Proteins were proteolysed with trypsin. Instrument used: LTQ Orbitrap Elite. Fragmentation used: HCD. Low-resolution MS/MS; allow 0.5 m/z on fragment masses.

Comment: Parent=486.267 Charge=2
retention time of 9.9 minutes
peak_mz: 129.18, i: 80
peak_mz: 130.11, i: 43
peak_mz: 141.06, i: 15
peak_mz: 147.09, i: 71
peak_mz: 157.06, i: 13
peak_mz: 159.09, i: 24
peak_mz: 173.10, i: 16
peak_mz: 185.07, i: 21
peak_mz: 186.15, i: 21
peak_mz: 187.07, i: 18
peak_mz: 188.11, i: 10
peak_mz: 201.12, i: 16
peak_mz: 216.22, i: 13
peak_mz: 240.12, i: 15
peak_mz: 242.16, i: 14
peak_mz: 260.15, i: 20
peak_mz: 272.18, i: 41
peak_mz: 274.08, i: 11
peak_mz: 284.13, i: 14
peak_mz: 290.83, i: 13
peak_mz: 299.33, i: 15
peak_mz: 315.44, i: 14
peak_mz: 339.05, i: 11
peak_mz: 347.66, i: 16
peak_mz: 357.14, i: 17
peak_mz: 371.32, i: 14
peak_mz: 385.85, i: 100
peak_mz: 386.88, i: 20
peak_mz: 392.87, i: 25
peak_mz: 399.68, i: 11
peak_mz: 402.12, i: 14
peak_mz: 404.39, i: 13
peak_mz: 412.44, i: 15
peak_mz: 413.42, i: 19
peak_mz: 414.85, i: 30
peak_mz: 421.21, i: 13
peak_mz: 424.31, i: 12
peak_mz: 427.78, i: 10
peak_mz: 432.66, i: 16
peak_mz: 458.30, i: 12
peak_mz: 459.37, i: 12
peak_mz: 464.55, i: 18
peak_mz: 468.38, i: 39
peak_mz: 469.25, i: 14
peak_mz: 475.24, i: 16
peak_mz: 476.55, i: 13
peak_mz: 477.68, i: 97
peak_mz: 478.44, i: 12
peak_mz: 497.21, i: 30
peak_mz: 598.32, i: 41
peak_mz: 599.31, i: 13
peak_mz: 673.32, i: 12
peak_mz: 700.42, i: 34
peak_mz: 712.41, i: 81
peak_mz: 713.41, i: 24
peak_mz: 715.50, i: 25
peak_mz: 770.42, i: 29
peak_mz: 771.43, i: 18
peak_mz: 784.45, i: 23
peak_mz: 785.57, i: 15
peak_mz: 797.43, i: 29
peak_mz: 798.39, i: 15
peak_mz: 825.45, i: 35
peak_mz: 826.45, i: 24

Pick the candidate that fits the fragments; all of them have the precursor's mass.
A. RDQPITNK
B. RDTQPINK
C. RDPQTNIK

C. Compare the matched b and y ions: 7 for A, 8 for B and 12 for C.

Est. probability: 0.95
Peaks accounted for: {"477.68": "prec-H2O++", "712.41": "b6", "129.18": "a1", "147.09": "y1", "272.18": "b2", "598.32": "b5", "825.45": "b7", "700.42": "y6", "497.21": "b4", "797.43": "y7-H2O or a7", "713.41": "b6 13C", "260.15": "y2", "475.24": "y4", "242.16": "y2-H2O", "599.31": "b5 13C", "458.30": "y4-NH3"}